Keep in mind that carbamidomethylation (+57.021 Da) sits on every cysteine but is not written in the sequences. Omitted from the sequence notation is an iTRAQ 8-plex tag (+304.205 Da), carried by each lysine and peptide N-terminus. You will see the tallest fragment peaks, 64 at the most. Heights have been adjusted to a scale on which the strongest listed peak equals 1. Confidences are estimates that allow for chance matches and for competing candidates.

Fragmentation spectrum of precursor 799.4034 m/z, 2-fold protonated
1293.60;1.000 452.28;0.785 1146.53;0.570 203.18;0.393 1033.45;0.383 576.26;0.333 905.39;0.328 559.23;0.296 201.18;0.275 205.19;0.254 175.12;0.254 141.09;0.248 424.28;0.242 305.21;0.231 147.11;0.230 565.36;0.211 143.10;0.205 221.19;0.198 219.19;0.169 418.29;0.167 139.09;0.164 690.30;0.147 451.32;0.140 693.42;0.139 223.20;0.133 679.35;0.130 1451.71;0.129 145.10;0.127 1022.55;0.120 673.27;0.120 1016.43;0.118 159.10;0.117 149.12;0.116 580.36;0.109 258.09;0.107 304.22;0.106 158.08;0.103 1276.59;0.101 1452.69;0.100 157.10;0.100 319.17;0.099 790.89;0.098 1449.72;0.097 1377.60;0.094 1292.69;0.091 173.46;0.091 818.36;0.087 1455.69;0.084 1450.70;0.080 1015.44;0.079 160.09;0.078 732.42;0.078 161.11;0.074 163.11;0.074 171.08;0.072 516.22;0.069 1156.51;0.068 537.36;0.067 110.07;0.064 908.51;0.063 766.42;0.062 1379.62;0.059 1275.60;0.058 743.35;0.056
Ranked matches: {"FIQSQNPCGSR": 0.99}
Formula: C60[13C]7H108N21[15N]O21S; Precursor mass error: -3.9 ppm; Backbone bonds with an ion: 8 of 10; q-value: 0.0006
Peak annotations: 175.12 = y1, 258.09 = int. PC, 319.17 = y3, 424.28 = a1, 452.28 = b1, 537.36 = a2, 559.23 = y5-NH3, 565.36 = b2, 576.26 = y5, 673.27 = y6-NH3, 690.30 = y6, 693.42 = b3, 790.89 = precursor-NH3++, 818.36 = y7, 905.39 = y8, 908.51 = b5, 1015.44 = y9-H2O, 1016.43 = y9-NH3, 1022.55 = b6, 1033.45 = y9, 1146.53 = y10

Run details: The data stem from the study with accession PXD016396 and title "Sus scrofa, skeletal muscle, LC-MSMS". This sample is of Sus scrofa domesticus origin. For digestion, trypsin was used. Spectra from Orbitrap Fusion, fragmentation method HCD.